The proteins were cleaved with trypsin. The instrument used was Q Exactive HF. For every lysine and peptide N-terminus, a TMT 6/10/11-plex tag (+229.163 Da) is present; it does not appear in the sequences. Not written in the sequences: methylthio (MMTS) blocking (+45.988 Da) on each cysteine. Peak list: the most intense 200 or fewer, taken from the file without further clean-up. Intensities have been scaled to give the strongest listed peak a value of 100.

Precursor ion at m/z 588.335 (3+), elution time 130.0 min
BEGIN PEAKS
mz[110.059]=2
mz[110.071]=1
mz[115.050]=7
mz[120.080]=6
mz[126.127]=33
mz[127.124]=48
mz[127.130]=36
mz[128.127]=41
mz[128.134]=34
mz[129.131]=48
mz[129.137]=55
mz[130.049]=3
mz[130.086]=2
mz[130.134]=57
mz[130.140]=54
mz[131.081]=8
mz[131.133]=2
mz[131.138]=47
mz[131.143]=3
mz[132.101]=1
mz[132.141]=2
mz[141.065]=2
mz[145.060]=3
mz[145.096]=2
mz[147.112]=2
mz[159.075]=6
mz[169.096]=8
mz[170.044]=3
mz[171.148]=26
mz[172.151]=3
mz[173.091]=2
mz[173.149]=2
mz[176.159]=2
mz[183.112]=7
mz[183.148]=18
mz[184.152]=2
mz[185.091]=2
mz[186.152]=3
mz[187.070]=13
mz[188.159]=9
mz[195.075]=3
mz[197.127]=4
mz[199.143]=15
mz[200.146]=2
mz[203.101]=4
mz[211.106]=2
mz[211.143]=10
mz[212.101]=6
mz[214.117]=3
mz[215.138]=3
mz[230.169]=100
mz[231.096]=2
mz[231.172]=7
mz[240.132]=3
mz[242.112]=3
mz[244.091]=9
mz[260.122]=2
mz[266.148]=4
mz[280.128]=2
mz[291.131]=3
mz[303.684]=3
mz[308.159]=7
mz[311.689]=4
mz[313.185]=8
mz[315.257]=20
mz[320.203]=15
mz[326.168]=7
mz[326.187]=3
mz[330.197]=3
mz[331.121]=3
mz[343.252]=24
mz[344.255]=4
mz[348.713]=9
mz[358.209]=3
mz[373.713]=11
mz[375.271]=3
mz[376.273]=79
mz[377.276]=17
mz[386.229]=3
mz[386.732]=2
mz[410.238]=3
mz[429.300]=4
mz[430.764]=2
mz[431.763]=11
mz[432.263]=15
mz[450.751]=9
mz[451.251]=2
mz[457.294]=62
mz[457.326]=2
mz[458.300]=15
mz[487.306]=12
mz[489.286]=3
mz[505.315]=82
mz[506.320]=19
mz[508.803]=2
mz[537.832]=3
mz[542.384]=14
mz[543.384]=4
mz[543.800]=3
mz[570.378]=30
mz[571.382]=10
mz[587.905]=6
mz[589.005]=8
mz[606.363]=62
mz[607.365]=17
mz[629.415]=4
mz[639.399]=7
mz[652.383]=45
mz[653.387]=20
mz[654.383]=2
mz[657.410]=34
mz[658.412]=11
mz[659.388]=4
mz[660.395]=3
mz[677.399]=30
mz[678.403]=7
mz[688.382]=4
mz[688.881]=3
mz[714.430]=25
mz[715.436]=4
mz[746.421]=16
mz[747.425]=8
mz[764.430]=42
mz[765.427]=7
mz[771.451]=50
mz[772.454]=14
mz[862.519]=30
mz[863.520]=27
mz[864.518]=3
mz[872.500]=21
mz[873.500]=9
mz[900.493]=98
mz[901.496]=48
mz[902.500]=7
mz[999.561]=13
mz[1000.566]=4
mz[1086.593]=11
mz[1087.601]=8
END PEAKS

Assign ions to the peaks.
376.273 -> y1, 505.315 -> y2, 606.363 -> y3, 303.684 -> y3^2, 677.399 -> y4, 764.430 -> y5, 343.252 -> b1, 457.294 -> b2, 570.378 -> b3, 657.410 -> b4, 714.430 -> b5, 771.451 -> b6, 900.493 -> b7, 999.561 -> b8, 1086.593 -> b9, 487.306 -> y2-H2O, 659.388 -> y4-H2O, 330.197 -> y4-H2O^2, 746.421 -> y5-H2O, 373.713 -> y5-H2O^2, 639.399 -> b4-H2O, 315.257 -> a1, 429.300 -> a2, 542.384 -> a3, 629.415 -> a4, 872.500 -> a7, 115.050 -> int(GG), 131.081 -> int(SA-CO), 141.065 -> int(SA-H2O), 145.060 -> int(SG), 145.096 -> int(AT-CO), 159.075 -> int(SA), 173.091 -> int(AT), 187.070 -> int(GE), 203.101 -> int(TE-CO), 231.096 -> int(TE), 242.112 -> int(SAT-H2O), 244.091 -> int(GGE), 260.122 -> int(SAT), 331.121 -> int(SGGE), 230.169 -> intact tag, 126.127 -> reporter ion, 127.124 -> reporter ion, 127.130 -> reporter ion, 128.127 -> reporter ion, 128.134 -> reporter ion, 129.131 -> reporter ion, 129.137 -> reporter ion, 130.134 -> reporter ion, 130.140 -> reporter ion, 131.133 -> reporter ion, 131.138 -> reporter ion, 131.143 -> reporter ion, 132.141 -> reporter ion+i, 231.172 -> intact tag+i, 344.255 -> b1+i, 377.276 -> y1+i, 458.300 -> b2+i, 506.320 -> y2+i, 543.384 -> a3+i, 571.382 -> b3+i, 607.365 -> y3+i, 658.412 -> b4+i, 660.395 -> y4-H2O+i, 678.403 -> y4+i, 715.436 -> b5+i, 747.425 -> y5-H2O+i, 765.427 -> y5+i, 772.454 -> b6+i, 873.500 -> a7+i, 901.496 -> b7+i, 902.500 -> b7+2i, 1000.566 -> b8+i, 1087.601 -> b9+i

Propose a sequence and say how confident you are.
LNLSGGEVSATEK
Confidence: very strong, 99%

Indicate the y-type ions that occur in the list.
y1, y2, y3, y4 and y5.

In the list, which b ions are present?
b1, b2, b3, b4, b5, b6, b7, b8 and b9.

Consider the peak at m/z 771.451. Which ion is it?
The ion b6 accounts for m/z 771.451: the first 6 residues (LNLSGG), charge 1+.

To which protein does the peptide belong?
Ectonucleotide pyrophosphatase/phosphodiesterase family member 3 (Enpp3, P97675, Rattus norvegicus), residues 593 to 605.